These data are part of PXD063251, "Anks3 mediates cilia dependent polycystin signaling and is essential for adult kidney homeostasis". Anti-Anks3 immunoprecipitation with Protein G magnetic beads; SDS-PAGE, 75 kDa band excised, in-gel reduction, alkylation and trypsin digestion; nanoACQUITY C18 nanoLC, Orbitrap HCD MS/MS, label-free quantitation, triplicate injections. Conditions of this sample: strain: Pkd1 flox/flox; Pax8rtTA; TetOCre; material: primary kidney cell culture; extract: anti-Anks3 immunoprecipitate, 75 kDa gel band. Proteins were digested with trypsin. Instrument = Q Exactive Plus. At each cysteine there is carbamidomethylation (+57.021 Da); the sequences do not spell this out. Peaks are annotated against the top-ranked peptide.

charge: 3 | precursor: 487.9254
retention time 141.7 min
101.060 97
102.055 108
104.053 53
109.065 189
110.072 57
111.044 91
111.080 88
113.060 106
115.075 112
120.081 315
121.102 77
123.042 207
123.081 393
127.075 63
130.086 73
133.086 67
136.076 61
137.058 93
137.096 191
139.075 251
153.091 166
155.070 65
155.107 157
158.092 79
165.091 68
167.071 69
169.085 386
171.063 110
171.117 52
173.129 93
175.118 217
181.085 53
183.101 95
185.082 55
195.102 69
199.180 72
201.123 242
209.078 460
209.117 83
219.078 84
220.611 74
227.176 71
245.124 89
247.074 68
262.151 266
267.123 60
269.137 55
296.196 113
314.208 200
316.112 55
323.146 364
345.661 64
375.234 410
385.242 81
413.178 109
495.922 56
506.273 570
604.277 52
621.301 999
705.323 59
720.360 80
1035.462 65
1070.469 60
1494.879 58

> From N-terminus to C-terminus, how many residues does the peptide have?
Length: 13 residues.

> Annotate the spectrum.
y1 +R	175.118
y2 +S	262.151
y3 +L	375.234
y4 +M	506.273
y5 +D	621.301
b2 +LS	201.123
b3 +L	314.208
y1-NH3	158.092
y2-NH3	245.124
y5-NH3	604.277
b3-H2O	296.196
a2	173.129
int ADE	316.112
int SLLA	385.242
immonium E	102.055
immonium M	104.053

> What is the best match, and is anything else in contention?
LSLLADEVDMLSR (99%)